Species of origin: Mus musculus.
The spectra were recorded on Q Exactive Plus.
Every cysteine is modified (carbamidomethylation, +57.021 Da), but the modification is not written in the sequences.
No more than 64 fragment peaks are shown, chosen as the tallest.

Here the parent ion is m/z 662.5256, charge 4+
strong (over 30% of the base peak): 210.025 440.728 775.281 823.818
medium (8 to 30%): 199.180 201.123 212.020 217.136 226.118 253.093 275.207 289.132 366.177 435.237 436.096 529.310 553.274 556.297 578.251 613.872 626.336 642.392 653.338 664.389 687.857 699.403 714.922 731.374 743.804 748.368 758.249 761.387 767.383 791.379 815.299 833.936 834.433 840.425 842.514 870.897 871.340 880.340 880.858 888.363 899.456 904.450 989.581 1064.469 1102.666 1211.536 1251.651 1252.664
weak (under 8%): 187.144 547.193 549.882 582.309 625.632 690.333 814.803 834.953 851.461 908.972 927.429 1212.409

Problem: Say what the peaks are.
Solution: 275.21: y2 +KK; 435.24: y3 +C; 582.31: y4 +F; 653.34: y5 +A; 767.38: y6 +N; 904.45: y7 +H; 1064.47: y8 +C; 1211.54: y9 +F; 743.80: y11^2 +CD; 823.82: y12^2 +C; 547.19: b4; 775.28: b7 +GGN; 888.36: b8 +L; 814.80: y12-18^2; 815.30: y12-17^2; 758.25: b7-17; 871.34: b8-17; 436.10: internal CCD

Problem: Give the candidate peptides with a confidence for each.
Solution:
- WCAEGGNLICCDFCHNAFCKK: confident

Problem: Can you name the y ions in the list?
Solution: y2, y3, y4, y5, y6, y7, y8, y9, y11 and y12.

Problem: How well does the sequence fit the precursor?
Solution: Since the calculated m/z is 662.5246, the error works out to +1.4 ppm.

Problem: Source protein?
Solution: Transcriptional regulator ATRX (Atrx, Q61687), residues 221 to 241.

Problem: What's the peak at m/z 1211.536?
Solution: The peak at m/z 1211.536 comes from y9, that is, the last 9 residues (FCHNAFCKK), charge 1+.